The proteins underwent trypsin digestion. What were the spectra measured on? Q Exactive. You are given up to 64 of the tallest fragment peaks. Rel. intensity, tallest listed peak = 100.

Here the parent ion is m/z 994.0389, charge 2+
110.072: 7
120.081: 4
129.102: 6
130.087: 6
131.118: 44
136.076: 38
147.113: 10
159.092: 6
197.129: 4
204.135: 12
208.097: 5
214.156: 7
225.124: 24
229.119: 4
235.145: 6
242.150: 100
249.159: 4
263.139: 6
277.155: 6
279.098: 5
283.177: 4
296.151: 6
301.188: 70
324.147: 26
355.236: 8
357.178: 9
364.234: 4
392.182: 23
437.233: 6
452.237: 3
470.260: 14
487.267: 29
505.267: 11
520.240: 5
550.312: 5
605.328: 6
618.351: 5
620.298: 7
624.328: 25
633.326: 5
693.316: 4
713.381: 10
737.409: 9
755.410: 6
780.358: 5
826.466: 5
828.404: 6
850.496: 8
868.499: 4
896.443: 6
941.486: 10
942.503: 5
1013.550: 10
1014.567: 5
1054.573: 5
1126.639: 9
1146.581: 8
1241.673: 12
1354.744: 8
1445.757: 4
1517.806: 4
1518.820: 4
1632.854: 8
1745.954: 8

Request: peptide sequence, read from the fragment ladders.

The neutral mass is 1986.063 Da for the 2+ precursor at m/z 994.0389.

y series from the C-terminal end, starting value H2O + H+ (19.018):
y1 147.113: +128.095 = K
y2 204.135: +57.022 = G
y3 301.188: +97.053 = P
y4 487.267: +186.079 = W
y5 624.328: +137.061 = H
y6 737.409: +113.081 = L/I
y7 850.496: +113.087 = L/I
y8 1013.550: +163.054 = Y
y9 1126.639: +113.089 = L/I
y10 1241.673: +115.034 = D
y11 1354.744: +113.071 = L/I
y12 1517.806: +163.062 = Y
Taking the last y ion from MH+ leaves 469.26 = a gap, left open

For the b series, read from the N-terminus and start from a proton (1.007):
b2 242.150: +241.143 = a gap that fits L/I + Q (order open)
b3 355.236: +113.086 = L/I
b4 470.260: +115.024 = D
b5 633.326: +163.066 = Y

Reading, N- to C-terminus: [241.143]LDYLDLYLLHWPGK (unresolved stretches are given as masses). I and L are not distinguished.

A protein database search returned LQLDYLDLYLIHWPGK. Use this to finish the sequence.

241.143 = LQ (calculated 241.143)
Calculated mass 1986.061 Da; observed 1986.063 Da.

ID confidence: 0.99
Interpreted peaks: 110.072 -> H immonium, 129.102 -> y1-H2O, 130.087 -> y1-NH3, 136.076 -> Y immonium, 147.113 -> y1, 159.092 -> W immonium, 204.135 -> y2, 214.156 -> a2, 225.124 -> b2-NH3, 229.119 -> int LD, 242.150 -> b2, 249.159 -> int YL-CO, 277.155 -> int YL, 279.098 -> int DY, 283.177 -> y3-H2O, 296.151 -> int HW-CO, 301.188 -> y3, 324.147 -> int HW, 355.236 -> b3, 357.178 -> int QLD, 364.234 -> int LIH, 392.182 -> int LDY, 437.233 -> int IHW, 470.260 -> b4, 487.267 -> y4, 505.267 -> int LDYL, 520.240 -> int QLDY, 550.312 -> int LIHW, 605.328 -> a5, 624.328 -> y5, 633.326 -> b5, 737.409 -> y6, 850.496 -> y7, 1013.550 -> y8, 1126.639 -> y9, 1241.673 -> y10, 1354.744 -> y11, 1517.806 -> y12, 1518.820 -> y12 iso1, 1632.854 -> y13, 1745.954 -> y14